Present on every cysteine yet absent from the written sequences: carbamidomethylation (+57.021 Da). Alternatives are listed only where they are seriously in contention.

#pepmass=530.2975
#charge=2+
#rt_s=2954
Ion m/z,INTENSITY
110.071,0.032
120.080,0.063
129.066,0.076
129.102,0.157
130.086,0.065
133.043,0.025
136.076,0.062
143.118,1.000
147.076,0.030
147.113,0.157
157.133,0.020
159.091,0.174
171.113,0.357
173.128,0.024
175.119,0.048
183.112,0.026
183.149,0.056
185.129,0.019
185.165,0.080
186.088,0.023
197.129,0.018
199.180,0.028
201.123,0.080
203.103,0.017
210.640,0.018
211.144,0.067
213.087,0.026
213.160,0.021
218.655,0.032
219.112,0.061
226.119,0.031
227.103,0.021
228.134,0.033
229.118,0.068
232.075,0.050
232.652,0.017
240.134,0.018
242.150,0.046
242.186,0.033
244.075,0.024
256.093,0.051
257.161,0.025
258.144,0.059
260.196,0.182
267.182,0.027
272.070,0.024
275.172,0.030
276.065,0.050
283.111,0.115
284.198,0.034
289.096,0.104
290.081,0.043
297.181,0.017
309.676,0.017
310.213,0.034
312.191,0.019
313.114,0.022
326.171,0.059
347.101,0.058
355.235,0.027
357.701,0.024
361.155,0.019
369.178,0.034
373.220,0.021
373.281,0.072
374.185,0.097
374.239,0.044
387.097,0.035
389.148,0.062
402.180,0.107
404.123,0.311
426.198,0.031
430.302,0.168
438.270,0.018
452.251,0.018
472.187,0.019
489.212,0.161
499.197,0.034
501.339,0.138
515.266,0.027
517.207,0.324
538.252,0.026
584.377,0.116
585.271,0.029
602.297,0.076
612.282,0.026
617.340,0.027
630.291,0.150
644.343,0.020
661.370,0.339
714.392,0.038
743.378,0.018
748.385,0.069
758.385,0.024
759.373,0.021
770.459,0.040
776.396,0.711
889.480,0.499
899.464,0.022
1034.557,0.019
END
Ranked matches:
- AVIDCAGILK [very strong, 99%]
Formula: C46H82N12O14S | Precursor mass error: +1.0 ppm | Cleavages seen: 8 of 9 | Source protein: Nuclear factor of activated T-cells, cytoplasmic 1 (NFATC1, O95644) | Protein positions: 529-538 | Organism: Homo sapiens | Residues the ladder does not order: A1-V2
Fragment assignments:
- 143.118: a2
- 776.396: y7
- 889.480: y8
- 171.113: b2
- 661.370: y6
- 404.123: int. DCAG
- 260.196: y2
- 430.302: y4
- 129.102: y1-H2O
- 147.113: y1
- 630.291: b6
- 501.339: y5
- 402.180: int. CAGI
- 289.096: int. CAG
- 201.123: int. ID-CO
- 185.165: int. VI-CO
- 602.297: a6
- 129.066: int. AG
- 373.281: y3
- 229.118: int. ID
- 130.086: y1-NH3
- 389.148: int. IDC
- 347.101: int. DCA
- 232.075: int. CA
- 276.065: int. DC
- 242.150: int. AGI
- 284.198: b3
- 242.186: y2-H2O
- 355.235: int. AGIL
- 612.282: b6-H2O
- 133.043: C(cam) immonium
- 758.385: y7-H2O
- 213.160: int. VI
- 759.373: y7-NH3
- 644.343: y6-NH3

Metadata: The sample is from Homo sapiens. Experimental condition: clinical group: histologically normal; time: adult; material: B cells; extract: basic reversed-phase peptide fractionation; method: basic reversed-phase fractionation, LTQ Orbitrap Elite; fraction: 10. The protease here was trypsin. For these spectra the fragmentation method was HCD.